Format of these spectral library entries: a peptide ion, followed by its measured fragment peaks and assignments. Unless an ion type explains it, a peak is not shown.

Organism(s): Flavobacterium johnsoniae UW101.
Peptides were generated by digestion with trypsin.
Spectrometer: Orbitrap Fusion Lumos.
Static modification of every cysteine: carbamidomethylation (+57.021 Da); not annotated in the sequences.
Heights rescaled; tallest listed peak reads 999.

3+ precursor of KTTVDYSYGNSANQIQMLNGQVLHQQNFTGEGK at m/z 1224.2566
204.134 619 y2
243.109 218 internal NQ
333.177 162 y3
390.199 791 y4
430.266 233 b4
491.247 562 y5
545.294 454 b5
573.271 219 y10++
638.315 304 y6
708.357 383 b6
752.357 424 y7
756.836 144 b14-NH3++
765.348 402 b14++
771.889 210 y14++
795.386 262 b7
863.391 228 y8-NH3
880.417 312 y8
958.450 328 b8
990.467 165 y9-H2O
991.451 370 y9-NH3
1008.475 614 y9
1015.478 175 b9
1129.514 333 b10
1145.533 999 y10
1258.619 645 y11
1287.583 336 b12
1357.674 403 y12
1401.625 307 b13
1529.689 294 b14
1542.762 467 y14
1639.784 211 y15-NH3
1642.771 292 b15
1656.801 299 y15
1657.800 466 y15 isotope
1769.888 152 y16
Estimated confidence: 0.99

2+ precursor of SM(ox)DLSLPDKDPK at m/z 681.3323
129.102 351 y1-H2O
130.085 56 y1-NH3
147.112 165 y1
226.154 155 y2-H2O
235.074 146 b2
244.165 999 y2
286.103 69 b3-CH4SO
341.181 87 y3-H2O
350.101 279 b3
359.191 40 y3
398.217 60 y7-NH3++
456.208 270 internal PDKD
463.185 39 b4
487.286 59 y4
532.206 63 b5-H2O
649.334 71 p-CH4SO++
699.365 293 y6
812.449 85 y7
899.481 303 y8
1054.502 336 b10-CH4SO
1118.500 288 b10
1127.591 57 y10
Estimated confidence: 0.99

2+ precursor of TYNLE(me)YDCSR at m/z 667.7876
136.075 113 Y immonium
175.119 48 y1
200.139 156 internal NL-CO
228.134 74 internal NL
237.123 999 a2
265.118 297 b2
278.114 63 internal YN
371.193 53 internal NLE(me)
379.161 219 b3
422.182 254 y3
492.244 40 b4
537.208 166 y4
700.271 598 y5
843.329 771 y6
956.412 456 y7
1053.429 124 y8-NH3
1070.454 806 y8
Estimated confidence: 0.90